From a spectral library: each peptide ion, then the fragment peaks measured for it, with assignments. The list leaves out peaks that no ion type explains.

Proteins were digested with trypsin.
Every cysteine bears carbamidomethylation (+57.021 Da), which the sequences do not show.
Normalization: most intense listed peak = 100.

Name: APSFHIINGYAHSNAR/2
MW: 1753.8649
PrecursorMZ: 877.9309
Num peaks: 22
120.083 29 Imm-F
238.123 35 b3-H2O
256.133 41 b3
296.140 29 int AHS
410.183 29 int AHSN
512.265 59 a5
522.250 25 b5-H2O
540.266 31 b5
582.305 19 int PSFHI
584.289 44 y5
635.319 18 b6-H2O
653.340 41 b6
655.335 48 y6
868.930 13 parent-H2O++
875.411 91 y8
972.410 42 y9-NH3
989.460 100 y9
1085.506 29 y10-NH3
1102.552 59 y10
1198.606 18 y11-NH3
1215.615 41 y11
1352.708 38 y12
Est. probability: 99%

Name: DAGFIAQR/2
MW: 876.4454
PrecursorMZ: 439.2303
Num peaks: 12
175.117 23 y1
187.072 43 b2
244.090 30 b3
286.146 23 y2-NH3
303.175 16 y2
357.191 13 y3-NH3
374.213 54 y3
391.161 9 b4
470.264 9 y4-NH3
487.305 100 y4
617.333 4 y5-NH3
691.388 79 y6
Est. probability: 99%